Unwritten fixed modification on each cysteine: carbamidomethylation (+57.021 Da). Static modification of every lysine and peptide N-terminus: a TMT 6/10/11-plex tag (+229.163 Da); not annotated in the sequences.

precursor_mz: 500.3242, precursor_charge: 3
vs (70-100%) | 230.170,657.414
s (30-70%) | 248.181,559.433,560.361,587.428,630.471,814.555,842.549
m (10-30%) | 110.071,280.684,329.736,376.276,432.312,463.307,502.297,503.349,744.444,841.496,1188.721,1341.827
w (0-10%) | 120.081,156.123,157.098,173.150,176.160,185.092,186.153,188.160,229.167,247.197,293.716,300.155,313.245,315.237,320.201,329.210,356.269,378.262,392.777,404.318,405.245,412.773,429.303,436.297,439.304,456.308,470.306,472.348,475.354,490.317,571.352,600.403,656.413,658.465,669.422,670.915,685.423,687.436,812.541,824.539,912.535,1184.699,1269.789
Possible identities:
- KAPSPPSK, 0.99
PTMs: only the fixed ones
Calculated mass: 1497.9487 Da
Precursor mass error: +1.3 ppm
Bonds covered: 7 of 7
Protein: Cordon-bleu protein-like 1 (COBLL1, Q53SF7)
Protein's organism: Homo sapiens
Precursor neutral mass: 1497.951 Da
Stretches of unproven order: none
Peak identities:
| m/z | ion |
|---|---|
| 230.170 | cleaved tag |
| 657.414 | y4 |
| 814.555 | a4 |
| 560.361 | y3 |
| 630.471 | a2 |
| 587.428 | b1 |
| 559.433 | a1 |
| 842.549 | b4 |
| 329.736 | b2++ |
| 376.276 | y1 |
| 463.307 | y2 |
| 280.684 | y3++ |
| 841.496 | y6 |
| 744.444 | y5 |
| 658.465 | b2 |
| 412.773 | b4-H2O++ |
| 912.535 | y7 |
| 329.210 | y4++ |
| 378.262 | b3++ |
| 185.092 | internal PS |
| 824.539 | b4-H2O |
| 157.098 | internal PS-CO |
| 320.201 | y4-H2O++ |
| 470.306 | b5++ |

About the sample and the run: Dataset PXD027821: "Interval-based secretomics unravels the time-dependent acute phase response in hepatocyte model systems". Sample: Homo sapiens. Experimental condition: material: secretome (cell culture supernatant). Proteins were cut into peptides with trypsin. Which instrument? Q Exactive.